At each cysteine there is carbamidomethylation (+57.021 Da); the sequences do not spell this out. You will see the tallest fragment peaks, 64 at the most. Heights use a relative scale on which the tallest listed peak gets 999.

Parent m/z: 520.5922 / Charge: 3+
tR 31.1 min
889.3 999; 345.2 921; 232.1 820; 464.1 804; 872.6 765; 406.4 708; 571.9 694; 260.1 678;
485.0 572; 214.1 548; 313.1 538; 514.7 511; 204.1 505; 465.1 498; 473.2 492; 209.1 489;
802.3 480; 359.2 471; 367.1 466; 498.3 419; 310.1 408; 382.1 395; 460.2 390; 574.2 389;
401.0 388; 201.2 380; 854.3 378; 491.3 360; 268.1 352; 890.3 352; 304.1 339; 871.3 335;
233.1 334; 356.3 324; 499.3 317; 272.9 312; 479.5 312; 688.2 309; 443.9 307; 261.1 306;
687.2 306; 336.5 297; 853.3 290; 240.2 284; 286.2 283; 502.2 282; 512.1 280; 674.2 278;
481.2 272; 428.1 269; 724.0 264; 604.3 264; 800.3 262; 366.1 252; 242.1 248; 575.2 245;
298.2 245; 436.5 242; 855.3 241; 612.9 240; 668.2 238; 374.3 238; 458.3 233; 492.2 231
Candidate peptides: {"NVVCVVSGGNNDIGR": 0.99}
Mods: only the fixed ones; Formula: C62H106N22O23S; Mass error: +1.7 ppm; Precursor neutral mass: 1558.755 Da
Peak assignments:
889.3 999 = y9; 345.2 921 = y3; 232.1 820 = y2; 464.1 804 = unassigned; 872.6 765 = unassigned; 406.4 708 = unassigned; 571.9 694 = unassigned; 260.1 678 = unassigned;
485.0 572 = unassigned; 214.1 548 = b2 or y2-H2O; 313.1 538 = b3; 514.7 511 = precursor-H2O 3+; 204.1 505 = unassigned; 465.1 498 = unassigned; 473.2 492 = b4; 209.1 489 = unassigned;
802.3 480 = y8; 359.2 471 = unassigned; 367.1 466 = unassigned; 498.3 419 = unassigned; 310.1 408 = unassigned; 382.1 395 = unassigned; 460.2 390 = y4; 574.2 389 = y5;
401.0 388 = unassigned; 201.2 380 = unassigned; 854.3 378 = unassigned; 491.3 360 = unassigned; 268.1 352 = unassigned; 890.3 352 = y9 isotope; 304.1 339 = unassigned; 871.3 335 = unassigned;
233.1 334 = unassigned; 356.3 324 = unassigned; 499.3 317 = unassigned; 272.9 312 = unassigned; 479.5 312 = unassigned; 688.2 309 = y6; 443.9 307 = unassigned; 261.1 306 = unassigned;
687.2 306 = unassigned; 336.5 297 = unassigned; 853.3 290 = unassigned; 240.2 284 = unassigned; 286.2 283 = unassigned; 502.2 282 = unassigned; 512.1 280 = unassigned; 674.2 278 = y13 2+;
481.2 272 = unassigned; 428.1 269 = unassigned; 724.0 264 = unassigned; 604.3 264 = unassigned; 800.3 262 = unassigned; 366.1 252 = unassigned; 242.1 248 = unassigned; 575.2 245 = unassigned;
298.2 245 = unassigned; 436.5 242 = unassigned; 855.3 241 = unassigned; 612.9 240 = unassigned; 668.2 238 = unassigned; 374.3 238 = unassigned; 458.3 233 = unassigned; 492.2 231 = unassigned

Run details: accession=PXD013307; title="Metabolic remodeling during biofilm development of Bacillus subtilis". Organism: Bacillus subtilis subsp. subtilis NCIB 3610 = ATCC 6051 = DSM 10. The sample: strain: NCIB 3610; material: pellicle biofilm cells; time: 28 h. Enzyme used for proteolysis: trypsin. Fragment ions were generated by HCD. Fragment m/z values are accurate only to about 0.5.